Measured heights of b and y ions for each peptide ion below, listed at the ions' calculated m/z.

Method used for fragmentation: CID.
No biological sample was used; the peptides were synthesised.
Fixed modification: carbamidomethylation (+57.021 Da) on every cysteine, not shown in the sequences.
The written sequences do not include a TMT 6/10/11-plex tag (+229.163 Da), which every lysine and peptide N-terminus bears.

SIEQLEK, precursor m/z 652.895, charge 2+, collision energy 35
    317.20[350] b1
    376.28[999] y1
    430.29[320] b2
    494.80[20] y6^2
    505.32[579] y2
    559.33[769] b3
    618.40[490] y3
    687.39[509] b4
    746.46[529] y4
    800.47[470] b5
    875.50[669] y5
    929.51[879] b6
    988.59[390] y6

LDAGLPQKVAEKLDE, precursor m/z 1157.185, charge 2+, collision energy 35
    343.25[10] b1
    458.28[140] b2
    529.32[40] b3
    586.34[140] b4
    690.93[10] b9^2
    699.42[150] b5
    726.45[20] b10^2
    733.43[70] y4
    790.97[30] b11^2
    807.98[160] y10^2
    862.47[40] y5
    864.52[20] y11^2
    893.03[30] y12^2
    924.54[30] b7
    928.55[210] y13^2
    933.51[80] y6
    969.60[120] b12^2
    986.06[40] y14^2
    1026.15[140] b13^2
    1032.58[60] y7
    1083.66[999] b14^2
    1281.79[50] b8
    1380.86[50] b9
    1389.84[30] y8
    1451.90[30] b10
    1580.94[60] b11
    1614.95[220] y10
    1728.03[10] y11
    1785.05[30] y12
    1856.09[70] y13
    1971.12[20] y14

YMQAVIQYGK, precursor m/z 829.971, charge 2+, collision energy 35
    376.28[430] y1
    393.23[430] b1
    433.30[480] y2
    524.27[410] b2
    596.36[769] y3
    633.86[10] y9^2
    652.33[639] b3
    723.37[909] b4
    724.42[999] y4
    822.44[829] b5
    837.50[839] y5
    935.52[739] b6
    936.57[799] y6
    1007.61[599] y7
    1063.58[599] b7
    1135.67[460] y8
    1226.64[370] b8
    1266.71[480] y9
    1283.67[220] b9

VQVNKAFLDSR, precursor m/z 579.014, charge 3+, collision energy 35
    245.63[20] y4^2
    262.15[340] y2
    329.24[20] b1
    457.30[20] b2
    514.34[40] b5^2
    549.86[50] b6^2
    556.37[10] b3
    623.39[40] b7^2
    679.93[30] b8^2
    703.90[40] y10^2
    737.45[999] b9^2
    780.96[20] b10^2

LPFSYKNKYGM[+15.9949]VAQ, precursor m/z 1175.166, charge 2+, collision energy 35
    343.25[97] b1
    440.31[32] b2
    587.38[64] b3
    674.41[64] b4
    756.93[16] y9^2
    833.52[338] b8^2
    837.47[81] b5
    838.47[32] y10^2
    881.98[64] y11^2
    915.05[580] b9^2
    943.56[242] b10^2
    955.52[16] y12^2
    1004.04[999] y13^2
    1017.08[210] b11^2
    1041.56[48] y7
    1066.61[467] b12^2
    1102.13[983] b13^2
    1155.60[48] y8
    1194.73[145] b6
    1308.77[113] b7
    1512.86[48] y9
    1666.03[32] b8
    1675.92[48] y10
    1762.96[32] y11
    1829.09[32] b9

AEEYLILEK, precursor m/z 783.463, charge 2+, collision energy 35
    301.21[110] b1
    376.28[529] y1
    430.25[270] b2
    504.32[20] y6^2
    505.32[420] y2
    559.29[669] b3
    618.40[939] y3
    722.36[539] b4
    731.49[599] y4
    835.44[949] b5
    844.57[400] y5
    948.52[999] b6
    1007.63[539] y6
    1061.61[410] b7
    1136.68[280] y7
    1190.65[420] b8
    1265.72[190] y8

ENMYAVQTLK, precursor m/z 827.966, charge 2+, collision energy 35
    359.21[370] b1
    376.28[799] y1
    409.27[10] y5^2
    473.26[390] b2
    489.36[549] y2
    590.41[779] y3
    591.84[190] y8^2
    604.30[659] b3
    718.47[929] y4
    767.36[899] b4
    817.53[539] y5
    838.40[789] b5
    888.57[889] y6
    937.47[999] b6
    1051.63[689] y7
    1065.52[579] b7
    1166.57[360] b8
    1182.68[220] y8
    1279.66[330] b9
    1296.72[410] y9

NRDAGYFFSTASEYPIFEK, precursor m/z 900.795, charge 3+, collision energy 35
    308.17[20] b3^2
    376.28[80] y1
    431.77[100] y5^2
    505.32[100] y2
    513.30[80] y6^2
    527.27[40] b7^2
    600.80[70] b8^2
    615.34[60] b3
    644.32[60] b9^2
    652.39[240] y3
    686.38[90] b4
    694.84[110] b10^2
    707.38[10] y10^2
    730.36[230] b11^2
    743.40[20] b5
    765.47[150] y4
    773.88[210] b12^2
    824.43[110] y12^2
    838.40[989] b13^2
    862.52[969] y5
    906.46[80] b6
    919.93[999] b14^2
    968.46[90] b15^2
    1025.00[90] b16^2
    1025.59[370] y6
    1053.53[30] b7
    1098.53[80] b17^2
    1154.63[70] y7
    1163.05[50] b18^2
    1200.60[30] b8
    1241.66[130] y8
    1287.63[20] b9
    1312.70[40] y9
    1388.68[20] b10
    1413.75[20] y10
    1459.72[30] b11
    1500.78[20] y11
    1546.75[10] b12
    1675.79[60] b13
    1838.85[60] b14

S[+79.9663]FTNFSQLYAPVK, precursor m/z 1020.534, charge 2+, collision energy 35
    376.28[260] y1
    397.17[50] b1
    475.34[40] y2
    544.24[10] b2
    572.40[999] y3
    643.43[509] y4
    645.28[10] b3
    759.33[50] b4
    806.50[400] y5
    906.40[130] b5
    919.58[260] y6
    993.43[30] b6
    1047.64[110] y7
    1121.49[60] b7
    1134.67[250] y8
    1234.57[170] b8
    1281.74[180] y9
    1395.78[110] y10
    1397.63[280] b9
    1468.67[420] b10
    1496.83[70] y11
    1565.72[10] b11
    1643.90[110] y12
    1664.79[90] b12

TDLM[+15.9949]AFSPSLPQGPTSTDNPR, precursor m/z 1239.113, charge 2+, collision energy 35
    386.21[120] y3
    446.24[210] b2
    501.24[20] y4
    559.33[120] b3
    585.28[10] y11^2
    602.29[20] y5
    685.34[20] y13^2
    689.32[40] y6
    706.36[60] b4
    733.87[10] y14^2
    777.40[90] b5
    850.92[20] y16^2
    887.42[80] y8
    924.47[170] b6
    944.44[160] y9
    1011.50[250] b7
    1072.50[30] y10
    1074.01[20] y20^2
    1108.55[20] b8
    1169.55[999] y11
    1195.59[110] b9
    1282.64[100] y12
    1308.67[250] b10
    1369.67[60] y13
    1466.72[619] y14
    1533.78[40] b12
    1553.76[320] y15
    1590.80[20] b13
    1700.82[120] y16
    1771.86[100] y17
    1918.90[20] y18

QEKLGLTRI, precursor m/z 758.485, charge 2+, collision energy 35
    288.20[20] y2
    358.23[110] b1
    389.25[30] y3
    479.31[30] b4^2
    487.27[240] b2
    502.33[20] y4
    507.82[70] b5^2
    515.35[350] y7^2
    559.36[130] y5
    564.36[140] b6^2
    579.87[40] y8^2
    614.89[160] b7^2
    672.44[470] y6
    692.94[999] b8^2
    844.53[110] b3
    957.61[100] b4
    1014.63[50] b5
    1029.70[270] y7
    1127.72[60] b6
    1158.74[120] y8
    1228.77[50] b7

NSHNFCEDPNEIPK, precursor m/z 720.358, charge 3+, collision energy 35
    341.68[59] b4^2
    376.28[59] y1
    463.78[118] y6^2
    473.33[999] y2
    559.75[59] b7^2
    568.30[29] b3
    586.41[118] y3
    617.26[382] b8^2
    665.83[88] y9^2
    682.35[29] b4
    787.33[588] b11^2
    829.50[118] y5
    843.87[999] b12^2
    926.55[176] y6
    1233.52[176] b8

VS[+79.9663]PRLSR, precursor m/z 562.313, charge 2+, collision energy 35
    175.12[190] y1
    262.15[80] y2
    266.17[10] y4^2
    314.70[50] y5^2
    329.24[310] b1
    375.24[200] y3
    398.20[999] y6^2
    431.74[160] b5^2
    475.26[120] b6^2
    496.24[759] b2
    531.34[260] y4
    593.29[50] b3
    628.39[939] y5
    749.39[120] b4
    795.39[330] y6
    862.47[80] b5
    949.51[170] b6